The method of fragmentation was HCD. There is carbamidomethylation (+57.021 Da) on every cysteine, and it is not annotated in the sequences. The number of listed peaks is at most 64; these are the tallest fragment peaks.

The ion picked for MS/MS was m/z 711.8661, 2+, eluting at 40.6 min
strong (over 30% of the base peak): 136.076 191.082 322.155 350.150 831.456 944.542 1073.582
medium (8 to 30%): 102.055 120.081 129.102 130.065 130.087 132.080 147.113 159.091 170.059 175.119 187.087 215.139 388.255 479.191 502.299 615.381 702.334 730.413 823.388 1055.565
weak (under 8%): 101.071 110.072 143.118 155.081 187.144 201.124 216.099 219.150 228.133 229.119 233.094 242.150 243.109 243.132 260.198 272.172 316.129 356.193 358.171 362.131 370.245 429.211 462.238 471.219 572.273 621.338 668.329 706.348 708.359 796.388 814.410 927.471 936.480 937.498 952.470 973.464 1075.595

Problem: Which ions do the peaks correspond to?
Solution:
147.113  y1
260.198  y2
388.255  y3
502.299  y4
615.381  y5
730.413  y6
831.456  y7
944.542  y8
1073.582  y9
350.150  b2
479.191  b3
129.102  y1-H2O
130.087  y1-NH3
370.245  y3-H2O
1055.565  y9-H2O
322.155  a2
187.144  int(LT-CO)
201.124  int(DL-CO)
215.139  int(LT)
228.133  int(LN)
229.119  int(DL)
242.150  int(QI)
243.109  int(NQ)
243.132  int(EL)
316.129  int(WE)
356.193  int(LNQ)
429.211  int(WEL)
471.219  int(DLNQ)
101.071  Q immonium
102.055  E immonium
136.076  Y immonium
159.091  W immonium

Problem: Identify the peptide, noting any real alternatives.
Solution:
- YWELTDLNQIK (confidence 0.99)

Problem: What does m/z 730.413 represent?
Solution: Identity of m/z 730.413: y6 - the last 6 residues (DLNQIK), charge 1+.

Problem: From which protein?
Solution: T-cell immunomodulatory protein (ITFG1, Q8TB96), residues 384 to 394.